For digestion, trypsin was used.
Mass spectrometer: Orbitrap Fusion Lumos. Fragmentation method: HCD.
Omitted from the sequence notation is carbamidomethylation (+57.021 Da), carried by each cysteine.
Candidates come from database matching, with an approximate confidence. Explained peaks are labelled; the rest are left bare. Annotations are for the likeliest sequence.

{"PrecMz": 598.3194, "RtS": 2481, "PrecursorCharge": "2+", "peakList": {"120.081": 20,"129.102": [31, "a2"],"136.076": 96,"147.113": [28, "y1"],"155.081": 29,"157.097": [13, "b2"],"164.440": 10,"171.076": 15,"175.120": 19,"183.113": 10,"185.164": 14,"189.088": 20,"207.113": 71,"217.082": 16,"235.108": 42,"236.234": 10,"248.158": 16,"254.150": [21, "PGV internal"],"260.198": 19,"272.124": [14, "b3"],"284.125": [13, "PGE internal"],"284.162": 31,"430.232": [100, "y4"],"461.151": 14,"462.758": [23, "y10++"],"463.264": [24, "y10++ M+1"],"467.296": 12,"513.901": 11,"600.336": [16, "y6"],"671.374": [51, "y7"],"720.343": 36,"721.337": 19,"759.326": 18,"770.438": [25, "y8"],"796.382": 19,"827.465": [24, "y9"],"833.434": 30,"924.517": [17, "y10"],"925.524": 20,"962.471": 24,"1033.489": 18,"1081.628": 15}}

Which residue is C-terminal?
Lysine (K).

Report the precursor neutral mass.
The expression (m/z − 1.00728) × 2 evaluates to 1194.624 Da.

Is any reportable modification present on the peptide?
No modifications to list.

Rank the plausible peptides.
VGDPGVAGLPGEK
Estimated probability: 99%

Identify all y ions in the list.
y1, y4, y6, y7, y8, y9 and y10.

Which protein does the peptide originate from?
Collagen alpha-2(IX) chain (COL9A2, Q14055), residues 441 to 453.